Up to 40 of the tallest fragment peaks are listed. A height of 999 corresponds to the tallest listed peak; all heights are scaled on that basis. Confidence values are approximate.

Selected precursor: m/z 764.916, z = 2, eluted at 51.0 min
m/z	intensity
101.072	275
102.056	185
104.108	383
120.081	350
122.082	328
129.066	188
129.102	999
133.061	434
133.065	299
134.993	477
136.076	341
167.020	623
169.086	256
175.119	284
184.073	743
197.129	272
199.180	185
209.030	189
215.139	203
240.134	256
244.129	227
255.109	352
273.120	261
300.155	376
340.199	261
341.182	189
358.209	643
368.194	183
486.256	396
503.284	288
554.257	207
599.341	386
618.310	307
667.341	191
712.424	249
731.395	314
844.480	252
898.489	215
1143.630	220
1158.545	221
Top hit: AGSGLGELILDKELN 99%
Elemental formula: C66H113N17O24
Calculated monoisotopic mass: 1527.8144 Da
Bond coverage: 8 of 14
Neutral mass: 1527.817 Da
Residues the ladder does not order: A1-G2, S3-G4, G6-L8, K12-L14
Fragment assignments: 101.07 = a2, 102.06 = imm E, 129.07 = b2, 133.06 = y1, 255.11 = b4-H2O, 273.12 = b4, 300.16 = internal LGE, 368.19 = b5-H2O, 486.26 = y4-NH3, 503.28 = y4, 554.26 = b7-H2O, 618.31 = y5, 667.34 = b8-H2O, 731.40 = y6, 844.48 = y7, 1143.63 = y10

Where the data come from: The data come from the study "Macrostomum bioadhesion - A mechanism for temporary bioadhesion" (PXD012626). The sample originates from Macrostomum lignano. Sample conditions: strain: DV1. Digestion of the proteins employed trypsin. Mass spectrometer Q Exactive, fragmentation HCD.